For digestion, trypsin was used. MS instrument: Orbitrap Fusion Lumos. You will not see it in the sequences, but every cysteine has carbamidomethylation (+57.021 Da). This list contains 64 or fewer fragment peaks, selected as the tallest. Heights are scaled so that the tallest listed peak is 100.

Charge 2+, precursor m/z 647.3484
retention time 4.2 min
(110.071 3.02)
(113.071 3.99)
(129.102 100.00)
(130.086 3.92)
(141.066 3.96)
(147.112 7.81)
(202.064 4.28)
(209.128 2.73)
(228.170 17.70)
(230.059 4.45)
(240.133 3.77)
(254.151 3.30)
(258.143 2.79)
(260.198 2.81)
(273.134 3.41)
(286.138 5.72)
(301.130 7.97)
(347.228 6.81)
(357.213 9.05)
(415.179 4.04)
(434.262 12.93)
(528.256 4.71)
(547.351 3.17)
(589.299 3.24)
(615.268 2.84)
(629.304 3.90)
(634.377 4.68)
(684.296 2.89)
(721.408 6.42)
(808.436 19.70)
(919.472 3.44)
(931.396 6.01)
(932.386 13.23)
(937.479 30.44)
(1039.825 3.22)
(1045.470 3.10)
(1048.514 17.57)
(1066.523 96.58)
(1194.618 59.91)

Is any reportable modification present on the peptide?
No, none to report.

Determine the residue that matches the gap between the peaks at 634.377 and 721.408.
Delta = 87.031; match: serine (S) (residue mass 87.032).

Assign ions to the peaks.
y1 +K 147.112 | y2 +L 260.198 | y3 +S 347.228 | y4 +S 434.262 | y6 +SI 634.377 | y7 +S 721.408 | y8 +S 808.436 | y9 +E 937.479 | y10 +E 1066.523 | y11 +K 1194.618 | b2 +VK 228.170 | b3 +E 357.213 | y1-H2O 129.102 | y1-NH3 130.086 | y9-H2O 919.472 | y10-H2O 1048.514 | y11-NH3^2+ 589.299 | KE-H2O internal 240.133 | KE internal 258.143

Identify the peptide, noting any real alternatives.
VKEESSSISSLK [0.99]

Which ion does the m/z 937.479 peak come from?
m/z 937.479, ion y9, the last 9 residues (ESSSISSLK), charge 1+.

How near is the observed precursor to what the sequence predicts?
From the calculated m/z, 647.3485, an error of -0.1 ppm follows.

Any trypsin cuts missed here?
1, located after K2.

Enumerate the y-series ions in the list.
y1, y2, y3, y4, y6, y7, y8, y9, y10 and y11.